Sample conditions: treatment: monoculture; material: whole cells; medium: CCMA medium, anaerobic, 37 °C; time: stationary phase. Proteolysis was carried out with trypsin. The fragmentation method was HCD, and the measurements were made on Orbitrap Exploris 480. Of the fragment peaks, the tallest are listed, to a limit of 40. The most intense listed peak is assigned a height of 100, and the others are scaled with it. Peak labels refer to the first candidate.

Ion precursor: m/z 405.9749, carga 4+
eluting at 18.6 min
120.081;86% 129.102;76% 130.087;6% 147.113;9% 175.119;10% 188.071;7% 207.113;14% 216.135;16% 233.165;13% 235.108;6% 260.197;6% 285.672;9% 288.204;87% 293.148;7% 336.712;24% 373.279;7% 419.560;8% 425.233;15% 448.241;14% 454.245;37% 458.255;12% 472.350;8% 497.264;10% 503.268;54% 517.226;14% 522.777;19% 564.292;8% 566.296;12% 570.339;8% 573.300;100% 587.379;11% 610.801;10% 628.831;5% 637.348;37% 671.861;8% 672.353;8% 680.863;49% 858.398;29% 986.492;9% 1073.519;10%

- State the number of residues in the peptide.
  Length: 13 residues.

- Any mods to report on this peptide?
  No, nothing to report.

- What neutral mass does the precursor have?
  Mass (neutral) 1619.870 Da, computed as (m/z − 1.00728) × 4.

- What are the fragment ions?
  y_1	175.12
y_2	288.20
y_5^2	336.71
y_7^2	458.26
y_8^2	522.78
y_9^2	573.30
y_10^2	637.35
y_10^3	425.23
y_11^2	680.86
y_11^3	454.25
y_12^3	503.27
y_9-H2O^2	564.29
y_10-NH3^2	628.83
y_11-H2O^2	671.86
y_11-NH3^2	672.35
a_2	233.17
internal FS-CO	207.11
internal SK	216.14
internal FS	235.11
imm F	120.08

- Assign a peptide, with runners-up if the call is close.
  IFSKTENEIRDLR
Posterior probability: 99%

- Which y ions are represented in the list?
  y1, y2, y5, y7, y8, y9, y10, y11 and y12.

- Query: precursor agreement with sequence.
  theoretical_mz=405.9731; error=+4.5 ppm.

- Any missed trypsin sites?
  The peptide has 2, after K4 and R10.

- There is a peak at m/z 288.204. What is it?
  Peak at m/z 288.204, assigned y_2: the last 2 residues (LR), charge 1+.